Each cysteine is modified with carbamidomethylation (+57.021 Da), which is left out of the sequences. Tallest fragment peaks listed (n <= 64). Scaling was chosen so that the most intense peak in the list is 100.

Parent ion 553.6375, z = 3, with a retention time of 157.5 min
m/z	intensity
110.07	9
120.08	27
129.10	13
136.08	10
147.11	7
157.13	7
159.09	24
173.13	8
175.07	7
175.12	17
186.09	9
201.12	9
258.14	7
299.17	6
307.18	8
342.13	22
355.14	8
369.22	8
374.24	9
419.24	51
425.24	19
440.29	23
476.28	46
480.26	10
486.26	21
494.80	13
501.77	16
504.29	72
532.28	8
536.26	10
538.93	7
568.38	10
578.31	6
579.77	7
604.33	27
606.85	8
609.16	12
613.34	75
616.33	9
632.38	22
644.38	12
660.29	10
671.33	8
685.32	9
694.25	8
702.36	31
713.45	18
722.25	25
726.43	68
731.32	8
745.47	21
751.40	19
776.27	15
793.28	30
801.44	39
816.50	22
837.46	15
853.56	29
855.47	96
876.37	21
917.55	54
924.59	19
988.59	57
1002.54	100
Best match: ADWGQLATAIKPM(+15.99)LK [99%]
Modified residues: oxidation on M13 | Formula: C75H123N19O21S | Calculated mass: 1657.8862 Da | Mass error: +2.7 ppm | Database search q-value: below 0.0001 | Order not fixed by the main ion series: A1-L6, P12-L14
Assigned peaks: 129.10 = y1-H2O, 147.11 = y1, 159.09 = Imm-W, 299.17 = GQL internal, 355.14 = b3-H2O, 494.80 = y9++, 504.29 = y4, 568.38 = y5-CH4SO, 578.31 = b11++, 632.38 = y5, 745.47 = y6, 816.50 = y7, 853.56 = y8-CH4SO, 917.55 = y8, 924.59 = y9-CH4SO, 988.59 = y9
Probably co-isolated: DSPEDLFELHSTLR, charge 3, m/z 553.61; its peaks: 175.12 = y1, 476.28 = y4, 613.34 = y5, 726.43 = y6, 855.47 = y7, 1002.54 = y8

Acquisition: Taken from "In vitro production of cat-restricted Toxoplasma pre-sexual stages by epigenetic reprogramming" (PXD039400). Species in the dataset: Homo sapiens and Toxoplasma gondii RH. Sample details: strain: RH AP2XII-1 mAID / AP2XI-2 mAID; material: infected human foreskin fibroblast cells; genotype: AP2XII-1 and AP2XI-2 conditional double knockdown (auxin-inducible degron); treatment: indole-3-acetic acid (AP2 depletion); time: 48 h; medium: DMEM with 10% fetal bovine serum. Digestion enzyme: trypsin. Spectra from Q Exactive HF.